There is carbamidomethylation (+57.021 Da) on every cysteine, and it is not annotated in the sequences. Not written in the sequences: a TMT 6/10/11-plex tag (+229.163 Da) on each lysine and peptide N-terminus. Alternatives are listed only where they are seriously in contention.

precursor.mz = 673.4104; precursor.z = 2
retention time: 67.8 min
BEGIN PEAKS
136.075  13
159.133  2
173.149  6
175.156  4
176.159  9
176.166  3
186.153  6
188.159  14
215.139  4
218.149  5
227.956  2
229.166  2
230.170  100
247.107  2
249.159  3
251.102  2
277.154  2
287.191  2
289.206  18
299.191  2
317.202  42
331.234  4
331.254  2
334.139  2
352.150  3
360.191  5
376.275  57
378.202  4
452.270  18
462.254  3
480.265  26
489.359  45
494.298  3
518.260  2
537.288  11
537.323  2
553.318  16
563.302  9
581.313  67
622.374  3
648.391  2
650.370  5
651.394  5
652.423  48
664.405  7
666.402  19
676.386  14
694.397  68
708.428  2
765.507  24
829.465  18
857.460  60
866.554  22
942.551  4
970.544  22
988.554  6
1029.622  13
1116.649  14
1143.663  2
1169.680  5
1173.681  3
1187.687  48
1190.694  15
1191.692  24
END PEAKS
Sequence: SYTLYLK
ID confidence: high
Next best: none
Mods: only the fixed ones
Elemental formula: C59[13C]8H106N10[15N]2O16
Precursor mass error: +0.3 ppm
Matched intensity: 77%
Bonds covered: 6 of 6
Stretches of unproven order: none
Matched peaks: imm. Y = 136.08; int. TL = 215.14; cleaved tag = 230.17; int. LY-CO = 249.16; int. LY = 277.15; a1 = 289.21; b1 = 317.20; int. YTL-H2O = 360.19; y1 = 376.28; int. YTL = 378.20; a2 = 452.27; b2-H2O = 462.25; b2 = 480.27; y2 = 489.36; a3 = 553.32; b3-H2O = 563.30; b3 = 581.31; y3 = 652.42; prec-H2O++ = 664.41; a4 = 666.40; b4-H2O = 676.39; b4 = 694.40; y4 = 765.51; a5 = 829.47; b5 = 857.46; y5 = 866.55; a6 = 942.55; b6 = 970.54; y6 = 1029.62

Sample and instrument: The sample analysed here came from Drosophila melanogaster. Sample details: material: embryos; time: 18-24 h after egg laying; extract: anti-HA immunoprecipitation; mixed conditions: BRWD3-HA IP and Oregon-R control IP, 3 replicates each. Protease for the digest: trypsin. Which instrument and fragmentation? Orbitrap Fusion and HCD.